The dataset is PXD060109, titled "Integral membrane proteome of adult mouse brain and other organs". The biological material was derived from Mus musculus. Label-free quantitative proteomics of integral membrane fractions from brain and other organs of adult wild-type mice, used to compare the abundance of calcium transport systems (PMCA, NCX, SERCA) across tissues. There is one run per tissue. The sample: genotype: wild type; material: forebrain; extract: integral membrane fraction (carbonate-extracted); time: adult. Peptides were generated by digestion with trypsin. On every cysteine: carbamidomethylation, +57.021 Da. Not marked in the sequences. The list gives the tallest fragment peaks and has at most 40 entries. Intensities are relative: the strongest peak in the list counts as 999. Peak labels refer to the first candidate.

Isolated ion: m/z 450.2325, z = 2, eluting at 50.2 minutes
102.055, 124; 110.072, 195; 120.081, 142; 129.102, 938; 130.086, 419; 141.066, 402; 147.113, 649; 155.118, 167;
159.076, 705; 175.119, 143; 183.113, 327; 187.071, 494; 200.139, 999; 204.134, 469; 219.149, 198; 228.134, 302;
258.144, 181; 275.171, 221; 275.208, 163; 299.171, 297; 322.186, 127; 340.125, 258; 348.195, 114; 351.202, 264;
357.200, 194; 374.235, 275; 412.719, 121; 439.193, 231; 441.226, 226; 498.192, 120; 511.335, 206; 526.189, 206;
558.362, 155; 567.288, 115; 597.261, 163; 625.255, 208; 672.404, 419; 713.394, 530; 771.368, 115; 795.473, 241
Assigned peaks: y1 = 147.113; y2 = 275.208; y4 = 511.335; y6 = 713.394; y6^2 = 357.200; b2 = 187.071; b5 = 526.189; b6 = 625.255; y1-H2O = 129.102; y1-NH3 = 130.086; y6-H2O^2 = 348.195; y7-H2O^2 = 412.719; a2 = 159.076; a5 = 498.192; a6 = 597.261; precursor-H2O^2 = 441.226; internal SDH = 340.125; internal SDHV = 439.193; imm E = 102.055; imm H = 110.072
Sequences that fit:
  GESDHVKK (confidence 98%)
Modified residues: none | Molecular formula: C37H62N12O14 | Error: -0.4 ppm | Intensity explained: 53% | Backbone bonds with an ion: 5 of 7 | Stretches of unproven order: G1-E2, S3-D4